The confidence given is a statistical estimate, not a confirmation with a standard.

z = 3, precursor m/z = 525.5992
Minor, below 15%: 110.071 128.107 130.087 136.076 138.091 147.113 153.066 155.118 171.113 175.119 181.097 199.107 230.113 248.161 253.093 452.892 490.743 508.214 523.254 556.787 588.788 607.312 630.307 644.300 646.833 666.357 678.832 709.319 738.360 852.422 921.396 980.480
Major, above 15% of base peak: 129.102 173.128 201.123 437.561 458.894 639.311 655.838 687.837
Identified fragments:
m/z 147.113: y1 +K
m/z 248.161: y2 +T
m/z 523.254: y4 +QM[Oxidation]
m/z 709.319: y6 +AD
m/z 921.396: y8 +PD
m/z 588.788: y10++ +VR
m/z 639.311: y11++ +T
m/z 687.837: y12++ +P
m/z 458.894: y12+++
m/z 738.360: y13++ +T
m/z 201.123: b2 +VT
m/z 129.102: y1-H2O
m/z 130.087: y1-NH3
m/z 556.787: y10-CH4SO++
m/z 607.312: y11-CH4SO++
m/z 630.307: y11-H2O++
m/z 655.838: y12-CH4SO++
m/z 678.832: y12-H2O++
m/z 173.128: a2
m/z 171.113: internal TP-CO
m/z 181.097: internal TP-H2O
m/z 199.107: internal TP
m/z 666.357: internal PTVRPD
Possible peptides:
  VTPTVRPDADQM[Oxidation]TK - 0.99
Explained intensity: 82%
Cleavages seen: 9 of 13
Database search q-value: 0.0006
Source protein: SCY1-like protein 2 (Scyl2, Q8CFE4)
Neutral mass: 1573.776 Da
Order not shown by the fragments: V5-R6, P7-D8, A9-D10, Q11-M12

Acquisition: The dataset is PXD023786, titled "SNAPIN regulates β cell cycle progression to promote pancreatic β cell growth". Origin (species): Mus musculus. Sample conditions: strain: Min6; material: pancreatic beta cell line cells; treatment: anti-Flag pull-down; extract: Flag immunoprecipitation eluate. The digestion used trypsin. Instrument and fragmentation method: Orbitrap Fusion Lumos, HCD.